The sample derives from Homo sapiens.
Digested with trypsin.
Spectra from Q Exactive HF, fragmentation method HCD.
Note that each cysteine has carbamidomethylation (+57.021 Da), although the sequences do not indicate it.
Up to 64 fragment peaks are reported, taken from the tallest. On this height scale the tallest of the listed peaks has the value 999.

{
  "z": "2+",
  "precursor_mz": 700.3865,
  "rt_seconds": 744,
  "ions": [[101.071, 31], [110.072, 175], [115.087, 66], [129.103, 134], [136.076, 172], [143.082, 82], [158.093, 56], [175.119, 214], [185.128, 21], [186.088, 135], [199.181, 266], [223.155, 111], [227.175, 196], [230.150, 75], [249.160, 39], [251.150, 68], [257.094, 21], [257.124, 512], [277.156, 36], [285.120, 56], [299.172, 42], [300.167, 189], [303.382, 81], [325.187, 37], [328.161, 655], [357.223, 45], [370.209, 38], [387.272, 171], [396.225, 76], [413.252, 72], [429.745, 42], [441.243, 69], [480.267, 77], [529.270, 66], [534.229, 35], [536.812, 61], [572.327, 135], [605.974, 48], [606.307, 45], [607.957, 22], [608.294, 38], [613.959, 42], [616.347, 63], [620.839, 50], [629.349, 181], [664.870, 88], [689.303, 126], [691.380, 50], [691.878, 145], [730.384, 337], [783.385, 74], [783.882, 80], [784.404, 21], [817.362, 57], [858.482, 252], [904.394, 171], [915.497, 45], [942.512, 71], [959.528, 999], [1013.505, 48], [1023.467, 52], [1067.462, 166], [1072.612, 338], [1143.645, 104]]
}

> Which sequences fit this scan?
AANAITKNNDLVR 0.99

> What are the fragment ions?
115.087 is a2; 143.082 is b2; 158.093 is y1-NH3; 175.119 is y1; 185.128 is AI internal; 186.088 is AN internal; 230.150 is TK internal; 257.124 is b3; 299.172 is NAI internal; 300.167 is a4; 328.161 is b4; 370.209 is ANAI internal; 387.272 is y3; 413.252 is a5; 429.745 is y7++; 441.243 is b5; 480.267 is y8++; 536.812 is y9++; 572.327 is y10++; 616.347 is y5; 620.839 is y11-NH3++; 629.349 is y11++; 664.870 is y12++; 691.380 is p-H2O++; 691.878 is p-NH3++; 730.384 is y6; 858.482 is y7; 942.512 is y8-NH3; 959.528 is y8; 1013.505 is b10; 1072.612 is y9; 1143.645 is y10

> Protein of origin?
Tropomodulin-3 (TMOD3, Q9NYL9), residues 331 to 343.